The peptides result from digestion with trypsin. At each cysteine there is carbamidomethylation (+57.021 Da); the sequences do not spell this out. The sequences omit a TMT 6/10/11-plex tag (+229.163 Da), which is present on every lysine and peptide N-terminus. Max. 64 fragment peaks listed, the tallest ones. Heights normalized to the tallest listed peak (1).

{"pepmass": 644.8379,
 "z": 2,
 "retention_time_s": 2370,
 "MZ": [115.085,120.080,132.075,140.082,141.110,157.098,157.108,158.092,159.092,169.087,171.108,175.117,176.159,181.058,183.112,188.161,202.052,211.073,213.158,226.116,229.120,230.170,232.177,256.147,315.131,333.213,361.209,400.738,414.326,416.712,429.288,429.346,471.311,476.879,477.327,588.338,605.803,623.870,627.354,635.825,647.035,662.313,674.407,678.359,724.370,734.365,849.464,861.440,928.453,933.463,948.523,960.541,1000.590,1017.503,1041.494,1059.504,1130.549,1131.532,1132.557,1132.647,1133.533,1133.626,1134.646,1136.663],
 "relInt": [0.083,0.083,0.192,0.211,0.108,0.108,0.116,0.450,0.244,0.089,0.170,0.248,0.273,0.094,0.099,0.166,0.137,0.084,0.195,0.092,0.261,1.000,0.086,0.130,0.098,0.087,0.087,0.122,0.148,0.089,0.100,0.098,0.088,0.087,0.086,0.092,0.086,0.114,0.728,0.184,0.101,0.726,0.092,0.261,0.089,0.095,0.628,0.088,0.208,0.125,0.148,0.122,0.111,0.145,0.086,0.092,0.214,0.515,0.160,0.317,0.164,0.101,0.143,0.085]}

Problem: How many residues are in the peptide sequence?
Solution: 9 amino acid residues.

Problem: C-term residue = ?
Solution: Arginine, written R.

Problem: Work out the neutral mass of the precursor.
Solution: 1287.661 Da [(m/z − 1.00728) × 2].

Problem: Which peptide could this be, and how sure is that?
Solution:
  MWDLGGQPR [95%]

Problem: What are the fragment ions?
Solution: 157.108 -> y1-H2O+, 158.092 -> y1-NH3+, 159.092 -> W immonium, 175.117 -> y1+, 230.170 -> intact tag, 333.213 -> a1+, 361.209 -> b1+, 627.354 -> y6+, 635.825 -> p-H2O++, 662.313 -> b3+, 724.370 -> y7-H2O+, 928.453 -> y8+, 1017.503 -> b7+

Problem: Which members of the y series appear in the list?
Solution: y1, y6 and y8.

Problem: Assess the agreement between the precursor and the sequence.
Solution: Since the calculated m/z is 644.8371, the error works out to +1.2 ppm.